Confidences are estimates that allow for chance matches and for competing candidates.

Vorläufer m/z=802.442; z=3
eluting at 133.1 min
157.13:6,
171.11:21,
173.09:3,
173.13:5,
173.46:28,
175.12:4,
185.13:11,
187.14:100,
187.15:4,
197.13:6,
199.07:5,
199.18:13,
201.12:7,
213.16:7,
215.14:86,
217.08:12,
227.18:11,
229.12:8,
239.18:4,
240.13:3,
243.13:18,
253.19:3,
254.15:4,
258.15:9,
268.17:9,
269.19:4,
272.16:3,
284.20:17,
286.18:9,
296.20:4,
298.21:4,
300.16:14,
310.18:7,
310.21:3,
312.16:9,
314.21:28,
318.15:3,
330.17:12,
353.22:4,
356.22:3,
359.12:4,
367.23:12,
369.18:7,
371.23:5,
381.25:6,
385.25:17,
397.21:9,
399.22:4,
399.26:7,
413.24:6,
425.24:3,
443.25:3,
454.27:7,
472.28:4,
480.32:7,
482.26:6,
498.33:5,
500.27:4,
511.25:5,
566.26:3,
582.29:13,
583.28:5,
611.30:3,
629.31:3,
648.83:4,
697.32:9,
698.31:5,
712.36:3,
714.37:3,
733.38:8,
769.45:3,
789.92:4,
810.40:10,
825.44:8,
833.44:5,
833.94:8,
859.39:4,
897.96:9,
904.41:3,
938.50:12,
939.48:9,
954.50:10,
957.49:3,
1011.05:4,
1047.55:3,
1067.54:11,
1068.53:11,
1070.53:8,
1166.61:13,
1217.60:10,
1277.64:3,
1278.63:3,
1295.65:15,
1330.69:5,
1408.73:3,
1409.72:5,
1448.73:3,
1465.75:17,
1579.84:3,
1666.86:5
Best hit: TLVALLESLGLEVEKLDANSYK (confidence 0.99)
Modifications: none | Molecular formula: C108H181N25O36 | Calculated monoisotopic mass: 2404.3101 Da | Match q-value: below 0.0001 | From protein: UDP-N-acetylglucosamine 1-carboxyvinyltransferase (murA, Q8RIQ1) | Taxon: Fusobacterium nucleatum | Observed mass: 2404.304 Da | Order taken from the database: T1-L2, Y21-K22
Explained peaks: y2 (310.18), y3 (397.21), y4 (511.25), y5 (582.29), y6 (697.32), y7 (810.40), y8 (938.50), y9 (1067.54), y10 (1166.61), y11 (1295.65), y12 (1408.73), y13 (1465.75), y13²⁺ (733.38), y14²⁺ (789.92), y15²⁺ (833.44), y16²⁺ (897.96), y17²⁺ (954.50), y18²⁺ (1011.05), b2 (215.14), b3 (314.21), b4 (385.25), b5 (498.33), y11-H2O (1277.64), y11-NH3 (1278.63), y13-NH3 (1448.73), b2-H2O (197.13), b3-H2O (296.20), b4-H2O (367.23), b5-H2O (480.32), a2 (187.14), internal AL-CO (157.13), internal VA (171.11), internal SL-CO (173.13), internal AL (185.13), internal ES-H2O (199.07), internal LL-CO (199.18), internal SL (201.12), internal LV (213.16), internal ES (217.08), internal LL (227.18), internal EV (229.12), internal EK-H2O (240.13), internal LE (243.13), internal EK (258.15), internal LVA (284.20), internal ALL (298.21), internal GLE (300.16), internal LES-H2O (312.16), internal LES (330.17), internal EKL-H2O (353.22), internal LLE (356.22), internal EKL (371.23), internal GLEV (399.22), internal LGLE (413.24), y15²⁺ M+1 (833.94), y9 M+1 (1068.53), y12 M+1 (1409.72)

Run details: The specimen is from Fusobacterium nucleatum subsp. nucleatum ATCC 23726. Sample conditions: strain: ATCC 23726; material: cells; genome: NZ_CP028109.1. For digestion, trypsin was used. Precursors were fragmented using HCD; instrument: Orbitrap Fusion.